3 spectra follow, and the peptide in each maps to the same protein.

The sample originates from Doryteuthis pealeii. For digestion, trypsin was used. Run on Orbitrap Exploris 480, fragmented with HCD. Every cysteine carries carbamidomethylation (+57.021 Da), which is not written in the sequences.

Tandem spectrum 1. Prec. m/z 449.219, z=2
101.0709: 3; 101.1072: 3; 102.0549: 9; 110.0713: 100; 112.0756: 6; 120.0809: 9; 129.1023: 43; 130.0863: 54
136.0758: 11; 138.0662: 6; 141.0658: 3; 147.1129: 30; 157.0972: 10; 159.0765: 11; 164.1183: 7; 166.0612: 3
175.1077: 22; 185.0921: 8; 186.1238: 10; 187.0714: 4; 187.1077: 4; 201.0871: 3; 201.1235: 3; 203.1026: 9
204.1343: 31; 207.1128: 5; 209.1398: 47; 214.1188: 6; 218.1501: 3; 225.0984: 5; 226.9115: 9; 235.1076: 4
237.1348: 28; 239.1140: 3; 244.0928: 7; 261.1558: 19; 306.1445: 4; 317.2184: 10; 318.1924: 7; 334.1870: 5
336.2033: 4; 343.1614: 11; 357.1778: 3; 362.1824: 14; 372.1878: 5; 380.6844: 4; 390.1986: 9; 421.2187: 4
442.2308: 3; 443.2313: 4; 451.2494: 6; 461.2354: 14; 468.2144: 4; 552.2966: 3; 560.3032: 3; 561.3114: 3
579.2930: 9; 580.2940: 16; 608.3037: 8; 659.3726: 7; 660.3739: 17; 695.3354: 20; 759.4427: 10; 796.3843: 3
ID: TTSFAEGGK (prob. 99%)
Annotated peaks:
* 101.1072 = imm(K)
* 102.0549 = imm(E)
* 120.0809 = imm(F)
* 129.1023 = y1-18
* 130.0863 = y1-17
* 147.1129 = y1
* 175.1077 = a2
* 185.0921 = b2-18
* 186.1238 = y2-18
* 187.1077 = y2-17
* 203.1026 = b2
* 204.1343 = y2
* 244.0928 = EGG internal
* 261.1558 = y3
* 306.1445 = SFA internal
* 372.1878 = y4-18
* 390.1986 = y4
* 461.2354 = y5
* 608.3037 = y6
* 695.3354 = y7
* 796.3843 = y8

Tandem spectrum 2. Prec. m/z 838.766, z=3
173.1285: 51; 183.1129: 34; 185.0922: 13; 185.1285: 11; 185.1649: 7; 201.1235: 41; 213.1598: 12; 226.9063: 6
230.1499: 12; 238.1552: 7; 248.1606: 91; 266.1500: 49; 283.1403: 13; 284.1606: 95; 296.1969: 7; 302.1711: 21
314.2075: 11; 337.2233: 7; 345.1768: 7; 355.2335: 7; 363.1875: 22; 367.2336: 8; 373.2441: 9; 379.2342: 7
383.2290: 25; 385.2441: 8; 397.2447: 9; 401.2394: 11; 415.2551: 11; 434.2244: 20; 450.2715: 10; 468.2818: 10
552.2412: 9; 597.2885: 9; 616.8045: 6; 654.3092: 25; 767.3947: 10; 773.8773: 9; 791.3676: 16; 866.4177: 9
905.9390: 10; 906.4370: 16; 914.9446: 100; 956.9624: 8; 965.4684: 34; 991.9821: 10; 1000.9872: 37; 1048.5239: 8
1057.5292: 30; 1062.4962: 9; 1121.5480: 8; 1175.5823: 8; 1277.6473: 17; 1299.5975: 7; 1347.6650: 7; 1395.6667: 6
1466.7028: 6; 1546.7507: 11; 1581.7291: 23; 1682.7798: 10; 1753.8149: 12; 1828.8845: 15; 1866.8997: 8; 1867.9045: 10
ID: VTTVLATPGQGPDRPQEIGYADTK (prob. 99%)
Annotated peaks:
* 173.1285 = a2
* 183.1129 = b2-18
* 185.1285 = LA internal
* 185.1649 = VL-28 internal
* 201.1235 = b2
* 213.1598 = VL internal
* 230.1499 = y2-18
* 248.1606 = y2
* 283.1403 = PGQ internal
* 284.1606 = b3-18
* 296.1969 = TVL-18 internal
* 302.1711 = b3
* 314.2075 = TVL internal
* 345.1768 = y3-18
* 363.1875 = y3
* 373.2441 = a4
* 383.2290 = b4-18
* 385.2441 = TVLA internal
* 401.2394 = b4
* 415.2551 = TTVL internal
* 434.2244 = y4
* 552.2412 = PGQGPD internal
* 597.2885 = y5
* 654.3092 = y6
* 767.3947 = y7
* 773.8773 = y14^2+
* 866.4177 = y16^2+
* 905.9390 = y17-18^2+
* 906.4370 = y17-17^2+
* 914.9446 = y17^2+
* 956.9624 = y18-17^2+
* 965.4684 = y18^2+
* 991.9821 = y19-18^2+
* 1000.9872 = y19^2+
* 1048.5239 = y20-18^2+
* 1057.5292 = y20^2+
* 1121.5480 = y10
* 1175.5823 = b23-18^2+
* 1277.6473 = y11
* 1546.7507 = y14
* 1828.8845 = y17

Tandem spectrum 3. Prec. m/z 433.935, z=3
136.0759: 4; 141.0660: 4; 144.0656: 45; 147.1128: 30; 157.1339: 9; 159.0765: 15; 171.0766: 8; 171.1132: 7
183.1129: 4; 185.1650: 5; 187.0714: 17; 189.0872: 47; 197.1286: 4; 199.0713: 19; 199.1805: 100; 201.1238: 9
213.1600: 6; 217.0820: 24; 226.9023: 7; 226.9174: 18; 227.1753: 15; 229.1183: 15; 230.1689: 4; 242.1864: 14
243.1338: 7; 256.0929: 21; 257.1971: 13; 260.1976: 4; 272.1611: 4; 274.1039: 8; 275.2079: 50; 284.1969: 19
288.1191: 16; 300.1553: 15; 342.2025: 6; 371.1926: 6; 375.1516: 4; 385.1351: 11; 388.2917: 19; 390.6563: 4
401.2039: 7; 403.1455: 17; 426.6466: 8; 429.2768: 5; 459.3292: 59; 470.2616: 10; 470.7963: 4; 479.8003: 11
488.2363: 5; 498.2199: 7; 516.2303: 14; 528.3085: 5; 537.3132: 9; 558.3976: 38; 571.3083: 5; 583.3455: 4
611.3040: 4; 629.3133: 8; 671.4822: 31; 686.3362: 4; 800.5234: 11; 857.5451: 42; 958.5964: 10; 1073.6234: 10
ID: LIDTGELVAIKK (prob. 99%)
Annotated peaks:
* 141.0660 = TG-18 internal
* 147.1128 = y1
* 159.0765 = TG internal
* 171.1132 = VA internal
* 185.1650 = LV-28 internal
* 187.0714 = GE internal
* 189.0872 = DT-28 internal
* 199.0713 = DT-18 internal
* 199.1805 = a2
* 201.1238 = ID-28 internal
* 213.1600 = LV internal
* 217.0820 = DT internal
* 227.1753 = b2
* 229.1183 = ID internal
* 230.1689 = y4^2+
* 242.1864 = IK internal
* 243.1338 = EL internal
* 256.0929 = DTG-18 internal
* 257.1971 = y2-18
* 274.1039 = DTG internal
* 275.2079 = y2
* 284.1969 = LVA internal
* 288.1191 = TGE internal
* 300.1553 = GEL internal
* 342.2025 = b3
* 388.2917 = y3
* 401.2039 = TGEL internal
* 403.1455 = DTGE internal
* 429.2768 = y8^2+
* 459.3292 = y4
* 470.7963 = y9-18^2+
* 479.8003 = y9^2+
* 528.3085 = y10-18^2+
* 537.3132 = y10^2+
* 558.3976 = y5
* 611.3040 = b6-18
* 629.3133 = b6
* 671.4822 = y6
* 800.5234 = y7
* 857.5451 = y8
* 958.5964 = y9
* 1073.6234 = y10

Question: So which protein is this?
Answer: Glycogen synthase kinase 3 (GSK3, A0A8E6P5B8).

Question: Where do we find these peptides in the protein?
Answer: TTSFAEGGK (7-15), VTTVLATPGQGPDRPQEIGYADTK (38-61), LIDTGELVAIKK (76-87).

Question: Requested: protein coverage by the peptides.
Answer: 45 of 427 residues, which is 11%.